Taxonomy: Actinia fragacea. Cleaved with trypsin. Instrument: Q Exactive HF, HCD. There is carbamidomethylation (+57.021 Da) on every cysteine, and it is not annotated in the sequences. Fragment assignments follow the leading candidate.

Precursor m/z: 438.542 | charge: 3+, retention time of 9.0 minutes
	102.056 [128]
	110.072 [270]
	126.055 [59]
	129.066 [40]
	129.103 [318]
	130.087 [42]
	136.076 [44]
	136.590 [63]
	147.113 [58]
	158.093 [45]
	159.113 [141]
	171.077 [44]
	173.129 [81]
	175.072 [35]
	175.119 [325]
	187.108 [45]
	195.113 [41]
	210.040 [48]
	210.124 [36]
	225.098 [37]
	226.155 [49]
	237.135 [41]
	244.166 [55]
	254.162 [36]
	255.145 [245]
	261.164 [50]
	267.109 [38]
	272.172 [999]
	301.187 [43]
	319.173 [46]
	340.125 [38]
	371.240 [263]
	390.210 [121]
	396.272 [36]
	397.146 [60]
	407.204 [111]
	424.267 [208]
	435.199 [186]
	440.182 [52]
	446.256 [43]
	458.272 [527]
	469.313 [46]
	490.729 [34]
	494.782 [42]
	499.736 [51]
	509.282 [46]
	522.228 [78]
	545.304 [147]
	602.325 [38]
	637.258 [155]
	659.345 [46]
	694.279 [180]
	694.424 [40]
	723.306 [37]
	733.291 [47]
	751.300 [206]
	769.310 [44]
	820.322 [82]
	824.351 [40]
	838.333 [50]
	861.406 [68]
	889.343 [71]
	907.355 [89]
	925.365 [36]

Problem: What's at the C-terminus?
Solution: R, arginine.

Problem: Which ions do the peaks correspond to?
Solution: 102.056 a1, 110.072 imm H, 136.590 y2^2, 158.093 y1-NH3, 159.113 internal SV-CO, 175.072 internal SS, 175.119 y1, 187.108 internal SV, 225.098 internal HS, 237.135 internal VH, 254.162 y2-H2O, 255.145 y2-NH3, 272.172 y2, 340.125 internal HSD, 371.240 y3, 397.146 internal HSDG, 435.199 b4-H2O, 458.272 y4, 490.729 y10-H2O^2, 499.736 y10^2, 522.228 b5-H2O, 545.304 y5, 602.325 y6, 637.258 b6-H2O, 659.345 y7, 694.279 b7-H2O, 751.300 b8-H2O, 769.310 b8, 838.333 b9-H2O, 861.406 y9, 925.365 b10-H2O

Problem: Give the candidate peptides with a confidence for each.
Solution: {"ESVHSDGGSSVPR": "high"}